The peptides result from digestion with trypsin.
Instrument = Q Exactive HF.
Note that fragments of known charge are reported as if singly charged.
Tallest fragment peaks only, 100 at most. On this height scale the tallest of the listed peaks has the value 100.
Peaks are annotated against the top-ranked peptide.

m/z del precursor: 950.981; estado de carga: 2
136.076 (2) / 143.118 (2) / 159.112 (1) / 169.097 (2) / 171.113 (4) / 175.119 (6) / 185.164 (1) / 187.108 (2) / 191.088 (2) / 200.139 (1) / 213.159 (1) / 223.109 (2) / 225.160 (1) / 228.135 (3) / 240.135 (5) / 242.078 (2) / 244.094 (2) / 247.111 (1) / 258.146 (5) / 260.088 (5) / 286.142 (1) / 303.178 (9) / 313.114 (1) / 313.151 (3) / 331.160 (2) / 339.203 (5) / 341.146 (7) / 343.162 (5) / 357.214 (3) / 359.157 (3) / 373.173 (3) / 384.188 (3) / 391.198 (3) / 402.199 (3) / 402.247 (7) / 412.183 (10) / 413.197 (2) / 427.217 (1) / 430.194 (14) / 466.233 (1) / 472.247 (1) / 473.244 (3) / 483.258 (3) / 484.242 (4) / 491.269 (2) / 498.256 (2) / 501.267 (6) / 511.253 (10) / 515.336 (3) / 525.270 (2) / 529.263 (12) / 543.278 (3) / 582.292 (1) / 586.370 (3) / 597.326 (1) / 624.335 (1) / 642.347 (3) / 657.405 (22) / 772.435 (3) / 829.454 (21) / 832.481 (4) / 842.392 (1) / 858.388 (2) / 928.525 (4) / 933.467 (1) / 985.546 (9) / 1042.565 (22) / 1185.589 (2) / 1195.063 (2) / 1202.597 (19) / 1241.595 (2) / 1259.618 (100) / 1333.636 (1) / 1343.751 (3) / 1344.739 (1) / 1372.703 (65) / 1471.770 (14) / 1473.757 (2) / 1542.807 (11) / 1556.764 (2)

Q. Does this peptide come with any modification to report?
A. Yes. The peptide carries the following: carbamidomethylation on C9.

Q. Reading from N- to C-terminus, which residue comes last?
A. R, arginine.

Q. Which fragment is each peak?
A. 143.118 int(VA-CO), 159.112 int(SV-CO), 169.097 int(SV-H2O), 171.113 int(VA), 175.119 y1, 185.164 int(VI-CO), 187.108 int(SV), 213.159 int(VI), 228.135 int(VGA), 240.135 int(SVA-H2O), 242.078 b3-H2O, 244.094 int(GDA), 258.146 int(SVA), 260.088 b3, 303.178 y3, 331.160 a4, 341.146 b4-H2O, 343.162 int(VGDA), 357.214 int(SVAV), 359.157 b4, 373.173 int(DSVA), 402.199 a5, 402.247 y4, 412.183 b5-H2O, 430.194 b5, 501.267 a6, 511.253 b6-H2O, 515.336 y5, 529.263 b6, 586.370 y6, 624.335 b7-H2O, 642.347 b7, 657.405 y7, 772.435 y8, 829.454 y9, 928.525 y10, 985.546 y11, 1042.565 y12, 1202.597 y13, 1259.618 y14, 1372.703 y15, 1471.770 y16, 1542.807 y17

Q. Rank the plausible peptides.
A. GDSVAVIGC(+57.02)GGVGDAAIVGAR
Certainty: almost certain, 99%